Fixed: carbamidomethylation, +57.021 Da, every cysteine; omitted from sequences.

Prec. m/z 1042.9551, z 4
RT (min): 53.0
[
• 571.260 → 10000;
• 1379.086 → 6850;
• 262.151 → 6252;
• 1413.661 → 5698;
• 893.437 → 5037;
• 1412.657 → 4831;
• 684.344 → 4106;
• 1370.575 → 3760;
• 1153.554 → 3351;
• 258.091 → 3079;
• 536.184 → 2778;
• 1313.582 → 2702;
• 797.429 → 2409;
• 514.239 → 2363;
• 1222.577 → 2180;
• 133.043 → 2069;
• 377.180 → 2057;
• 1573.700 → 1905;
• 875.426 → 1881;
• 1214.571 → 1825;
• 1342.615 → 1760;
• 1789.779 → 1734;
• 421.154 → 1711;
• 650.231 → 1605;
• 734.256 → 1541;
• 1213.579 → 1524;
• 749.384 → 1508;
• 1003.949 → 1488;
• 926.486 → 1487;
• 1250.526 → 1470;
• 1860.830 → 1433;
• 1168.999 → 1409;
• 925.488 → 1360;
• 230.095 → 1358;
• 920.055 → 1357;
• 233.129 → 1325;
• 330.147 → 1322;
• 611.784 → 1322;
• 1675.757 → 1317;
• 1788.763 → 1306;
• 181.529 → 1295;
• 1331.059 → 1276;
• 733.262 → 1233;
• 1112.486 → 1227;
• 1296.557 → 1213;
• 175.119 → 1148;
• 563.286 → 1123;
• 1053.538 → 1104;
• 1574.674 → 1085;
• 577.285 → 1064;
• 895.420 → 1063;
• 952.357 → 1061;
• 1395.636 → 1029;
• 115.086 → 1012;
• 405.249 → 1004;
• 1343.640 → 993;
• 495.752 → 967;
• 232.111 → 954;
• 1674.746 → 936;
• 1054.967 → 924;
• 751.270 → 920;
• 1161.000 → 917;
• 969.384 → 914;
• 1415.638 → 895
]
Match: KYIQTDSGPYCVPCYDNTFANTCAECQQLIGHDSR
P(correct): 99%
Alternatives: none
Modified residues: only the fixed ones
Elemental formula: C175H262N50O61S4
Monoisotopic mass: 4167.7819 Da
Mass error: +2.2 ppm
Explained intensity: 78%
Backbone bonds with an ion: 25 of 34
From protein: Four and a half LIM domains protein 3 (FHL3, Q13643)
Location: 18-52
Organism: Homo sapiens
Measured neutral mass: 4167.791 Da
Residues the ladder does not order: K1-I3, Q4-D6, S7-G8, P13-C14, D16-T18, F19-A20
Assignments:
m/z 133.043: Imm-C(cam)
m/z 175.119: y1
m/z 230.095: internal PC-CO
m/z 258.091: internal PC
m/z 262.151: y2
m/z 377.180: y3
m/z 405.249: b3
m/z 421.154: internal PYC
m/z 495.752: b9++
m/z 514.239: y4
m/z 536.184: internal PCYD
m/z 571.260: y5
m/z 577.285: b10++
m/z 650.231: internal PCYDN
m/z 684.344: y6
m/z 749.384: b6
m/z 751.270: internal PCYDNT
m/z 797.429: y7
m/z 875.426: b8-H2O
m/z 893.437: b8
m/z 925.488: y8
m/z 926.486: y8 iso1
m/z 1003.949: y17++
m/z 1053.538: y9
m/z 1153.554: b10
m/z 1168.999: y20++
m/z 1213.579: y10
m/z 1250.526: y21++
m/z 1296.557: b11-NH3
m/z 1313.582: b11
m/z 1342.615: y11
m/z 1370.575: y23-NH3++
m/z 1379.086: y23++
m/z 1395.636: b12-NH3
m/z 1412.657: b12
m/z 1413.661: y12
m/z 1573.700: y13
m/z 1674.746: y14
m/z 1675.757: y14 iso1
m/z 1788.763: y15
m/z 1789.779: y15 iso1

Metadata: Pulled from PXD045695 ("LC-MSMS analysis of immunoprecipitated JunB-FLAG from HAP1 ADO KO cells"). Species sampled: Homo sapiens. Sample details: strain: HAP1; material: cells; genotype: ADO knockout, transfected with JUNB-FLAG plasmid; health: chronic myelogenous leukemia derived cell line; treatment: non-targeting control siRNA; dose: 25 nM siRNA; medium: IMDM; extract: JUNB-FLAG immunoprecipitation (Flag-Trap), Arg-C digest. Run on Orbitrap Eclipse, fragmented with HCD.